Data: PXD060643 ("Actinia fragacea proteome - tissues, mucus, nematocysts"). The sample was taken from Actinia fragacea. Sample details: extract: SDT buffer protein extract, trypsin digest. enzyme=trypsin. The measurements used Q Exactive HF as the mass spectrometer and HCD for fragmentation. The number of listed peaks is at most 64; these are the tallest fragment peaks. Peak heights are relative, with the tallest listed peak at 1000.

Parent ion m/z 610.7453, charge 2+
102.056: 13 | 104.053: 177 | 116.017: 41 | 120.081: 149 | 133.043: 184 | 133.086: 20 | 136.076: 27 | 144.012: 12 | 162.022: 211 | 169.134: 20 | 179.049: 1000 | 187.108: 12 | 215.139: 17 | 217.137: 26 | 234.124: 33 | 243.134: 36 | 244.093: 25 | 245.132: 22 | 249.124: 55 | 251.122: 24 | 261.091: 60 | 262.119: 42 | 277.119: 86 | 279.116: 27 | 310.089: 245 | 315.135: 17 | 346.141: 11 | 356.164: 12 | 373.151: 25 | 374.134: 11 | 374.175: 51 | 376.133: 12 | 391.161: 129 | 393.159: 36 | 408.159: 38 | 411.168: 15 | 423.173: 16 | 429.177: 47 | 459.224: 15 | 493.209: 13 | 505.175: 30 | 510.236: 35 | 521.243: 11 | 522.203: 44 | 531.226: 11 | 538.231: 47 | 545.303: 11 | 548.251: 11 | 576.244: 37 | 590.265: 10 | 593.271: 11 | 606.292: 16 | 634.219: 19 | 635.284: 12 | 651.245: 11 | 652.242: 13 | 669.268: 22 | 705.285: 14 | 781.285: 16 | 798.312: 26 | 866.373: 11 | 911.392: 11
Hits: {"FENFMELMC(cam)": "near certain, 99%"}
Precursor error: +4.0 ppm
Matched intensity: 80%
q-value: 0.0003
Protein match: Calmodulin-like protein 12 (LOC116305655, A0A6P8IVY0)
Neutral mass: 1219.476 Da
Specificity: one end was not made by the enzyme
Residues the ladder does not order: F1-E2
Peak annotations: 179.049 y1+, 310.089 y2+, 133.043 immonium C(cam), 104.053 immonium M, 120.081 immonium F, 391.161 b3+, 277.119 b2+, 261.091 internal ME, 249.124 a2+, 374.175 internal MEL, 538.231 b4+, 522.203 internal ENFM, 262.119 internal NF, 408.159 internal FME, 393.159 internal NFM, 243.134 internal EL, 510.236 a4+, 234.124 internal NF-CO, 279.116 internal FM, 217.137 internal LM-CO, 798.312 b6+, 244.093 internal EN, 373.151 b3-H2O+, 251.122 internal FM-CO, 245.132 internal LM, 669.268 b5+, 215.139 internal EL-CO, 423.173 y3+, 781.285 b6-NH3+, 102.056 immonium E, 652.242 b5-NH3+, 356.164 internal MEL-H2O, 521.243 internal FMEL, 374.134 b3-NH3+, 911.392 b7+